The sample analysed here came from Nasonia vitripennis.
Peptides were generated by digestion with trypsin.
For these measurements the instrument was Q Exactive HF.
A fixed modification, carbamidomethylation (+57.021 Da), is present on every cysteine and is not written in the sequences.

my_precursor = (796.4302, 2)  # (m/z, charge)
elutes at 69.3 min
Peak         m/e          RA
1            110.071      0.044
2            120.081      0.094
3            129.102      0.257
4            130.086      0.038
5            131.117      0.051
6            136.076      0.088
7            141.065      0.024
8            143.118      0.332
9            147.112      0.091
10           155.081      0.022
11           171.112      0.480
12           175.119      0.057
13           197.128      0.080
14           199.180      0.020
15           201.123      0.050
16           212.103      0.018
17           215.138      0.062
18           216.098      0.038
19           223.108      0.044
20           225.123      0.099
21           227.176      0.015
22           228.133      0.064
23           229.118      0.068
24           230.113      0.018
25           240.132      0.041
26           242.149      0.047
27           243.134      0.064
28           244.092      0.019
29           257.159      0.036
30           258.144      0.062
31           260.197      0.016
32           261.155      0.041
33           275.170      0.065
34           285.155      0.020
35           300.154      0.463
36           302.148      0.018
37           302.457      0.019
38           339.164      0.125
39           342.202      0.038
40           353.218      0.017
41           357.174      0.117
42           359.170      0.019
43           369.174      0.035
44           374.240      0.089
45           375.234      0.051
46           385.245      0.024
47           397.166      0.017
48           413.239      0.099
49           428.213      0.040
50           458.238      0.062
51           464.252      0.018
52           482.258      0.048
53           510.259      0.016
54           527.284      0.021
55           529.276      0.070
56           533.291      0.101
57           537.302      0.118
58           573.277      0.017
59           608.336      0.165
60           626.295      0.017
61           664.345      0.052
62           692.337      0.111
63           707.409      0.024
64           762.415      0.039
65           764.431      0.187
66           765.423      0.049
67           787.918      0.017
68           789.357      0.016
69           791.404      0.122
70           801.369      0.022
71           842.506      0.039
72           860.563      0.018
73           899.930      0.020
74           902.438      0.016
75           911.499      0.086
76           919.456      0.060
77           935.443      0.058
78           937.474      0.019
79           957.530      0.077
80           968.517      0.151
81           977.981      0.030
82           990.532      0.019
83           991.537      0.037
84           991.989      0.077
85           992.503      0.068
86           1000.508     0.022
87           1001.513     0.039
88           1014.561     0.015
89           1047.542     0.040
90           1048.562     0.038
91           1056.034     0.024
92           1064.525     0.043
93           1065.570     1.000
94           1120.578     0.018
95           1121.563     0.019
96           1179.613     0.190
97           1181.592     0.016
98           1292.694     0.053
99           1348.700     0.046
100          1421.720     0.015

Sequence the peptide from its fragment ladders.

The precursor, m/z 796.4302 with charge state 2+, has neutral mass 1590.846 Da.

The y series goes from the C-terminus, and its starting value is water plus a proton (19.018):
y1 147.112: +128.094 = K
y2 275.170: +128.058 = Q
y3 374.240: +99.070 = V
y4 537.302: +163.062 = Y
y5 608.336: +71.034 = A
y6 707.409: +99.073 = V
y7 764.431: +57.022 = G
y8 911.499: +147.068 = F
y9 968.517: +57.018 = G
y10 1065.570: +97.053 = P
y11 1179.613: +114.043 = N
y12 1292.694: +113.081 = L/I
Remainder from the last y ion to MH+: 299.16 = possibly L/I + W

b series, read from the N-terminus, beginning at a proton (1.007):
b2 171.112: +170.105 = possibly A + V, or G + L/I
b3 300.154: +129.042 = E
b4 413.239: +113.085 = L/I
b5 527.284: +114.045 = N

Together the steps give <gap 170.105>ELNPGFGVAYVQK, with each open stretch written as its mass. Any L could be I.

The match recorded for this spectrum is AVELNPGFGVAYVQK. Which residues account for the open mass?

AV weighs 170.106, for the gap of 170.105.
Its calculated mass is 1590.841 Da, and the precursor gives 1590.846.

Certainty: 99%
Fragment ions: y1 = 147.112, y2 = 275.170, y3 = 374.240, y4 = 537.302, y5 = 608.336, y6 = 707.409, y7 = 764.431, y8 = 911.499, y9 = 968.517, y10 = 1065.570, y10(2+) = 533.291, y11 = 1179.613, y12 = 1292.694, b2 = 171.112, b3 = 300.154, b4 = 413.239, b5 = 527.284, y1-H2O = 129.102, y1-NH3 = 130.086, y2-H2O = 257.159, y2-NH3 = 258.144, b5-NH3 = 510.259, a2 = 143.118, a4 = 385.245, parent-NH3(2+) = 787.918, PG internal = 155.081, VE-CO internal = 201.123, NP internal = 212.103, EL-CO internal = 215.138, EL-H2O internal = 225.123, LN internal = 228.133, VE internal = 229.118, EL internal = 243.134, PGF internal = 302.148, ELN-H2O internal = 339.164, VEL internal = 342.202, ELN internal = 357.174, PGFG internal = 359.170, PGFGV internal = 458.238, PGFGVA internal = 529.276, immonium F = 120.081, immonium Y = 136.076